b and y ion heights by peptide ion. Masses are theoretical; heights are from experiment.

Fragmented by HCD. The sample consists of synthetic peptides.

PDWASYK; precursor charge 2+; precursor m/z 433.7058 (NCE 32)
147.113 51 y1
213.087 65 b2
310.176 46 y2
397.208 63 y3
399.166 17 b3
468.245 48 y4
470.203 11 b4
557.235 8 b5
654.325 69 y5
769.352 100 y6

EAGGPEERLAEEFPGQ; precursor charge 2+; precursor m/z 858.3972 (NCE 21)
147.076 5 y1
201.087 1 b2
204.098 3 y2
258.108 1 b3
301.151 100 y3
315.130 1 b4
412.183 1 b5
448.219 16 y4
505.749 1 b10^2+
541.225 1 b6
570.270 1 b11^2+
577.262 2 y5
634.791 4 b12^2+
670.268 1 b7
701.336 1 y12^2+
706.304 3 y6
708.326 6 b13^2+
729.847 1 y13^2+
756.852 4 b14^2+
758.357 3 y14^2+
777.341 1 y7
785.363 4 b15^2+
793.876 1 y15^2+
826.369 1 b8
890.425 1 y8
939.453 1 b9
1010.490 4 b10
1046.526 1 y9
1139.533 4 b11
1175.569 1 y10
1268.575 10 b12
1304.612 1 y11
1401.664 1 y12
1415.644 46 b13
1458.686 1 y13
1515.707 1 y14
1569.718 1 b15

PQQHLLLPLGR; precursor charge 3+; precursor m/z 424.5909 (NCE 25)
175.119 2 y1
221.642 32 y4^2+
226.119 2 b2
246.122 7 b4^2+
278.184 4 y5^2+
302.664 43 b5^2+
354.177 3 b3
359.206 46 b6^2+
415.748 13 b7^2+
442.277 100 y4
459.798 2 y8^2+
491.236 28 b4
523.827 1 y9^2+
555.361 30 y5
587.856 3 y10^2+
604.320 20 b5
668.445 21 y6
717.404 22 b6
781.529 3 y7
830.488 6 b7
918.588 1 y8

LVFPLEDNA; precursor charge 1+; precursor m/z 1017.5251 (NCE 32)
204.098 1 y2
213.160 6 b2
319.125 1 y3
360.228 4 b3
448.167 4 y4
457.281 5 b4
561.251 1 y5
570.365 3 b5
658.304 100 y6
699.408 6 b6
805.373 47 y7
814.435 3 b7
928.477 2 b8

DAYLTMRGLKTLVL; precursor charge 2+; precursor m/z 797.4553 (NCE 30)
132.102 27 y1
187.071 23 b2
231.170 26 y2
350.135 100 b3
463.219 18 b4
564.266 10 b5
625.832 75 b11^2+
682.374 46 b12^2+
731.908 32 b13^2+
851.408 15 b7
1021.514 64 b9
1030.644 10 y9
1131.692 19 y10
1149.609 40 b10
1244.776 12 y11
1250.656 12 b11

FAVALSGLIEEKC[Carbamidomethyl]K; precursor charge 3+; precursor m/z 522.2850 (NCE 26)
147.113 1 y1
219.113 51 b2
307.143 4 y2
318.181 10 b3
347.165 1 y5^2+
389.218 2 b4
403.707 2 y6^2+
435.238 3 y3
460.250 1 y7^2+
488.760 6 y8^2+
502.302 1 b5
532.276 22 y9^2+
564.281 5 y4
588.818 37 y10^2+
624.337 74 y11^2+
646.356 1 b7
673.871 100 y12^2+
693.324 10 y5
709.390 31 y13^2+
759.440 1 b8
806.408 11 y6
872.524 1 b9
919.492 2 y7
976.513 7 y8
1063.545 12 y9
1176.629 2 y10
1247.666 1 y11

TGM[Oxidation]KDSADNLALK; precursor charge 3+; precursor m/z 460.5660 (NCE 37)
147.113 100 y1
159.076 35 b2
260.197 73 y2
275.121 2 b5^2+
306.112 9 b3
318.637 2 b6^2+
331.234 70 y3
411.669 6 b8^2+
434.207 7 b4
444.318 28 y4
468.690 4 b9^2+
537.793 9 y10^2+
549.234 11 b5
558.361 32 y5
611.311 3 y11^2+
636.266 9 b6
639.822 4 y12^2+
673.388 32 y6
707.303 6 b7
744.425 11 y7
822.330 11 b8
831.457 16 y8
936.373 12 b9
946.484 21 y9
1074.579 5 y10

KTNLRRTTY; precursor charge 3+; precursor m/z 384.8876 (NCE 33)
182.081 10 y1
283.129 3 y2
405.235 3 y6^2+
462.257 10 y7^2+
512.780 100 y8^2+
540.278 2 y4

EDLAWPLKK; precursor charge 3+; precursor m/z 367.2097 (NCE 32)
147.113 23 y1
243.176 18 y4^2+
245.077 10 b2
275.208 47 y2
336.216 3 y5^2+
358.161 4 b3
371.734 2 y6^2+
388.292 17 y3
428.276 1 y7^2+
485.345 100 y4
485.790 1 y8^2+
671.424 12 y5
742.461 8 y6

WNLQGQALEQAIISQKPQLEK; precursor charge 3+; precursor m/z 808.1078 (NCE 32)
147.113 15 y1
276.155 8 y2
301.130 100 b2
389.239 10 y3
414.214 30 b3
479.272 7 y8^2+
517.298 4 y4
535.814 8 y9^2+
542.272 8 b4
592.356 5 y10^2+
599.294 2 b5
614.351 85 y5
691.904 4 y12^2+
727.352 6 b6
742.446 23 y6
756.425 9 y13^2+
798.389 5 b7
812.967 9 y14^2+
848.486 14 y15^2+
870.504 13 y7
911.473 3 b8
941.026 28 y17^2+
957.536 57 y8
1005.055 11 y18^2+
1040.516 4 b9
1061.597 9 y19^2+
1070.620 43 y9
1118.618 6 y20^2+
1183.704 21 y10
1239.612 3 b11
1254.742 19 y11
1382.800 9 y12
1511.843 10 y13
1624.927 4 y14

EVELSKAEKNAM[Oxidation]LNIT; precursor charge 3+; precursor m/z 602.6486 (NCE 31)
120.066 100 y1
229.118 30 b2
233.150 17 y2
347.193 1 y3
358.161 23 b3
443.729 1 b8^2+
471.245 5 b4
558.277 4 b5
560.787 1 y10^2+
564.798 1 b10^2+
600.317 5 b11^2+
607.312 4 y5
624.834 4 y11^2+
668.350 4 y12^2+
673.835 15 b12^2+
678.349 1 y6
686.372 2 b6
724.893 1 y13^2+
730.377 10 b13^2+
757.409 7 b7
787.398 25 b14^2+
789.414 6 y14^2+
843.940 4 b15^2+
886.452 6 b8
920.487 1 y8
1014.547 1 b9
1120.567 1 y10
1128.589 2 b10
1199.627 4 b11
1346.662 2 b12
1459.746 1 b13

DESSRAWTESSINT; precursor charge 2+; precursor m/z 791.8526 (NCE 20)
120.066 2 y1
234.108 67 y2
245.077 6 b2
332.109 2 b3
347.193 10 y3
434.225 6 y4
521.257 11 y5
531.728 6 b9^2+
575.242 11 b5
575.244 11 b10^2+
618.760 11 b11^2+
646.279 10 b6
650.299 8 y6
669.818 3 y12^2+
675.302 10 b12^2+
732.323 26 b13^2+
751.347 14 y7
832.358 38 b7
933.406 18 b8
937.426 4 y8
1008.463 1 y9
1062.449 36 b9
1149.481 21 b10
1236.513 33 b11
1251.596 1 y11
1349.597 100 b12

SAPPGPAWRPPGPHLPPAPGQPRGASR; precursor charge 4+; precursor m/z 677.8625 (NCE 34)
159.076 5 b2
175.119 14 y1
256.129 3 b3
322.185 6 y6^2+
333.188 2 y3
365.200 2 y11^3+
390.210 3 y4
397.551 14 y12^3+
463.252 4 y9^2+
498.770 8 y10^2+
513.283 2 y15^3+
532.290 2 y16^3+
547.297 17 y11^2+
578.293 2 b7
595.823 100 y12^2+
596.992 5 y18^3+
649.026 3 y19^3+
652.365 11 y13^2+
703.360 2 b14^2+
711.052 7 y20^3+
734.731 5 y21^3+
767.082 17 y22^3+
769.421 2 y15^2+
786.089 30 y23^3+
818.440 52 y24^3+
828.443 2 y8
850.791 2 y25^3+
894.984 6 y18^2+
925.496 2 y9
1093.586 3 y11
1190.639 6 y12